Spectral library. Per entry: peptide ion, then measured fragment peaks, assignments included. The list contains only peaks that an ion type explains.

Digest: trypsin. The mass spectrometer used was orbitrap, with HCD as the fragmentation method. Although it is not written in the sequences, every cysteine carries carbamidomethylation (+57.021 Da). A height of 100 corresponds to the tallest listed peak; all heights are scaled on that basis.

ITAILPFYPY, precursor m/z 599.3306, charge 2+
120.081 6 immonium F
136.075 21 immonium Y
187.144 11 a2+
197.128 8 b2-H2O+
215.138 6 b2+
217.134 7 internal PF-CO
245.128 27 internal PF
261.123 3 y2-H2O+
268.166 13 b3-H2O+
279.133 100 y2+
286.176 18 b3+
358.210 4 internal LPF
371.264 9 a4+
381.248 5 b4-H2O+
399.260 13 b4+
408.189 18 internal PFY
442.199 10 y3+
521.276 8 internal LPFY
686.319 5 y5+
How sure: 99%

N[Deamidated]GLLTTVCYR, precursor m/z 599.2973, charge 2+
136.076 7 immonium Y
145.061 3 a2+
173.057 7 b2+
173.129 5 internal TV-CO
175.120 8 y1+
187.145 6 internal LT-CO
201.125 3 internal TV
215.140 6 internal LT
258.146 20 a3+
286.140 40 b3+
338.184 5 y2+
481.192 3 y3-NH3+
482.266 4 b5-H2O+
498.215 11 y3+
597.276 15 y4+
698.328 39 y5+
799.377 100 y6+
894.449 6 y7-H2O+
912.459 44 y7+
How sure: 98%

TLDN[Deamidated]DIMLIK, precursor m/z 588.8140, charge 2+
129.102 3 y1-H2O+
130.086 4 y1-NH3+
147.113 9 y1+
187.144 100 a2+
201.122 2 internal LD-CO
215.139 15 b2+
229.118 3 internal LD
260.196 6 y2+
330.167 3 b3+
344.149 2 internal LDN[Deamidated]
373.281 6 y3+
459.173 6 internal LDN[Deamidated]D
504.323 6 y4+
617.409 5 y5+
732.435 4 y6+
847.463 7 y7+
962.489 40 y8+
1075.573 2 y9+
How sure: 99%

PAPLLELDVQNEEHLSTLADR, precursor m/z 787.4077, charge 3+
141.102 60 a2+
169.097 50 b2+
175.119 30 y1+
662.344 49 y6+
756.379 25 y13++
775.431 32 y7+
813.890 35 y14++
814.389 44 y14++ iso1
870.432 47 y15++
934.957 73 y16++
991.492 100 y17++
1048.041 25 y18++
1096.572 44 y19++
How sure: 99%

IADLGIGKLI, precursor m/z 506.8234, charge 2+
157.133 77 a2+
185.128 48 b2+
300.156 68 b3+
399.222 21 internal DLGI
430.303 21 y4+
600.406 90 y6+
713.488 27 y7+
828.517 100 y8+
899.547 46 y9+
How sure: 99%